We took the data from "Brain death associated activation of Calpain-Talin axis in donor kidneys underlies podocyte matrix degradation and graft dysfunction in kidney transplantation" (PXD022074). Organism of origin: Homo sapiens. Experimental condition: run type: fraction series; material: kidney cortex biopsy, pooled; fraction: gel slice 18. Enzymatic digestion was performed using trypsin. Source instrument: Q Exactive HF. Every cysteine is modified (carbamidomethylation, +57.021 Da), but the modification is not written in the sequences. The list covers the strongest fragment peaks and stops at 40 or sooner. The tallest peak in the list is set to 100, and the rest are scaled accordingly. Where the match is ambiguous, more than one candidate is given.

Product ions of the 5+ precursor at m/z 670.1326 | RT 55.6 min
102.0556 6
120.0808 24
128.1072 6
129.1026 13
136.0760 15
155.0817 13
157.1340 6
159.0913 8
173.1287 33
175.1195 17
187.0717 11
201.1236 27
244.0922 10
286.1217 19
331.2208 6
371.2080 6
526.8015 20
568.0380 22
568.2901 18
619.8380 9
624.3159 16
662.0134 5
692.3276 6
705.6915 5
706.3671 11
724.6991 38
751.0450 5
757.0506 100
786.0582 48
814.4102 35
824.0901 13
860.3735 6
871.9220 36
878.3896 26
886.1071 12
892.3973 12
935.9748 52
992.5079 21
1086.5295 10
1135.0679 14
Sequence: VTN(deam)GAFTGEISPGMIKDCGATWVVLGHSERR
Est. probability: 0.90
PTMs: deamidation on N3
Calculated mass: 3345.6234 Da
Intensity explained: 80%
Bonds covered: 15 of 30
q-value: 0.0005
Measured neutral mass: 3345.627 Da
Ions assigned: immonium E 102.0556; immonium F 120.0808; int. PG 155.0817; immonium W 159.0913; a2 173.1287; y1 175.1195; int. GE 187.0717; b2 201.1236; int. N(deam)GA 244.0922; int. PGM 286.1217; y2 331.2208; y9 2+ 526.8015; y10 2+ 619.8380; y16 3+ 624.3159; y17 3+ 662.0134; b7 692.3276; y18 3+ 705.6915; y19 3+ 724.6991; y20 3+ 757.0506; y21 3+ 786.0582; y14 2+ 814.4102; b9-H2O 860.3735; y15 2+ 871.9220; b9 878.3896; y16 2+ 935.9748; y17 2+ 992.5079; y20 2+ 1135.0679